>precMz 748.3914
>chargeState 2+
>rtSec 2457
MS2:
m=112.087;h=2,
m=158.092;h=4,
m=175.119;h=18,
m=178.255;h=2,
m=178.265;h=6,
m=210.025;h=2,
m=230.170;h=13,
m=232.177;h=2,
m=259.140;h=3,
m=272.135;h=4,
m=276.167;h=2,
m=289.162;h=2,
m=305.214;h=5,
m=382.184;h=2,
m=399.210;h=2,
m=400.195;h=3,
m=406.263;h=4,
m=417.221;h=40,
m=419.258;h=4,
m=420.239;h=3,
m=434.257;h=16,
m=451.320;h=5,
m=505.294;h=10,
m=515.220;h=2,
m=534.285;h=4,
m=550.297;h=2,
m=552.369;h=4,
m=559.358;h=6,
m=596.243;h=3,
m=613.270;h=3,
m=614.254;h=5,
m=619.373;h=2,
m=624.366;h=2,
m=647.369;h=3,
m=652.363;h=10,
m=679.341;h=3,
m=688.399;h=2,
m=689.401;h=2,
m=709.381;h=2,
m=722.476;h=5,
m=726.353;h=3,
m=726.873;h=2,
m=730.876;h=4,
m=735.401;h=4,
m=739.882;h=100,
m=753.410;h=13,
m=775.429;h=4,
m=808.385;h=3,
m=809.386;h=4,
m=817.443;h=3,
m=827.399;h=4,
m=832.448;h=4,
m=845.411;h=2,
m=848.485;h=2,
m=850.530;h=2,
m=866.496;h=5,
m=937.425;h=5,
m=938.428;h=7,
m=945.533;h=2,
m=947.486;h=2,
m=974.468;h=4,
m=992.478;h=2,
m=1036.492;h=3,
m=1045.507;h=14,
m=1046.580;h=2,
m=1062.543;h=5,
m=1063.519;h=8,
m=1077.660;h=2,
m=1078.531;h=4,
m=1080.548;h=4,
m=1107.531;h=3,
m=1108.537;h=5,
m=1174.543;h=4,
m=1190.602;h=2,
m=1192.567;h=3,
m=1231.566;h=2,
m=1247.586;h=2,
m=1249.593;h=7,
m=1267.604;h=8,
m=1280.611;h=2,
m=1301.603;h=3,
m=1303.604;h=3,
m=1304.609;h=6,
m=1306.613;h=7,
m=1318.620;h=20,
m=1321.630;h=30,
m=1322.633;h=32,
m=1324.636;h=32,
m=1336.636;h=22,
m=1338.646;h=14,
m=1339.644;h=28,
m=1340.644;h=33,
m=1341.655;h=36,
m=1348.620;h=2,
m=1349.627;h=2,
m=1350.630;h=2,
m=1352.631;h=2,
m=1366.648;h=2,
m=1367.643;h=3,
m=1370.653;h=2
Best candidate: (tmtpro)-NMEEEVAITR
How sure: near certain
Lower-ranked matches: none
Intensity explained: 22%
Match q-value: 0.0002
Protein match: 2-oxoglutarate dehydrogenase complex component E1 (Ogdh, Q60597)
Location: 920-929
Neutral mass: 1494.768 Da
Order taken from the database: none
Assigned peaks: 175.119 (y1) | 276.167 (y2) | 559.358 (y5) | 688.399 (y6) | 817.443 (y7) | 419.258 (b1) | 550.297 (b2) | 679.341 (b3) | 808.385 (b4) | 937.425 (b5) | 1036.492 (b6) | 1107.531 (b7) | 158.092 (y1-NH3) | 259.140 (y2-NH3) | 739.882 (precursor-NH3²⁺) | 112.087 (Imm-R-NH3) | 305.214 (intact tag)

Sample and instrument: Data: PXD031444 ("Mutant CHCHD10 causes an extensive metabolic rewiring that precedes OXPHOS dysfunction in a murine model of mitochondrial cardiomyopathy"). The sample was taken from Mus musculus. Recorded for this sample: material: heart. enzyme=trypsin. Spectra were acquired by HCD fragmentation; the instrument was Orbitrap Fusion Lumos.